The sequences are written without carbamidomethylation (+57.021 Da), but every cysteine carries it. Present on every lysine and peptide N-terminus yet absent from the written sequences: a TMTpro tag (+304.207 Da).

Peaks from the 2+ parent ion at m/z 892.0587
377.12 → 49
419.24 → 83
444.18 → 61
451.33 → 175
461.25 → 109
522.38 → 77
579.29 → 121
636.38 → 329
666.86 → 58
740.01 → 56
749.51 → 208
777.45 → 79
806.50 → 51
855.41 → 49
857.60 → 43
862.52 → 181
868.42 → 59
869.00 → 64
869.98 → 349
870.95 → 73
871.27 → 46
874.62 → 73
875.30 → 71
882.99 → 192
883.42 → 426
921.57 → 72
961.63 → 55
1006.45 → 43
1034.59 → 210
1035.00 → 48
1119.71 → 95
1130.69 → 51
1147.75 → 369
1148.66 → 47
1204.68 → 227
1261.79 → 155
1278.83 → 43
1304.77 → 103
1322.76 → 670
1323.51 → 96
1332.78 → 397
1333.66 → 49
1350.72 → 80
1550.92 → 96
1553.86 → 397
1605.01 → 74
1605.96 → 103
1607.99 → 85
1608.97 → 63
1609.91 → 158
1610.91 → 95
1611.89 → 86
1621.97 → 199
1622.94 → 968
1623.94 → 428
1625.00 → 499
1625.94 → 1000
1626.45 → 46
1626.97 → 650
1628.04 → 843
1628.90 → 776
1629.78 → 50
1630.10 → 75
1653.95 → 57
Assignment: RPYTVILGGAK
Assignment confidence: secure
Also possible: n/a
PTMs: only the fixed ones | Mass error: +0.9 ppm | Cleavages seen: 8 of 10 | Protein: Phosphoglycerate kinase (pgk, A0A291Q5S5) | Residues: 192-202 | Species: Streptomyces formicae | Precursor neutral mass: 1782.103 Da
Peak identities: y_10+ at 1322.76, parent-H2O++ at 883.42, b_10+ at 1332.78, b_7+ at 1147.75, y_4+ at 636.38, b_8+ at 1204.68, b_6+ at 1034.59, y_5+ at 749.51, y_6+ at 862.52, y_1+ at 451.33, b_9+ at 1261.79, y_3+ at 579.29, b_1+ at 461.25, y_10-H2O+ or a_10+ at 1304.77, a_7+ at 1119.71, y_2+ at 522.38, b_5+ at 921.57, b_10++ at 666.86, y_7+ at 961.63, b_7-NH3+ at 1130.69, b_10+ isotope at 1333.66, b_7+ isotope at 1148.66

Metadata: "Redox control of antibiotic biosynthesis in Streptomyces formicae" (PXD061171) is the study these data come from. Source organism: Streptomyces formicae. The protease used was trypsin. Mass spectrometer: Orbitrap Eclipse. Fragmentation method: CID. Fragment masses are of low resolution, good to about 0.5 m/z.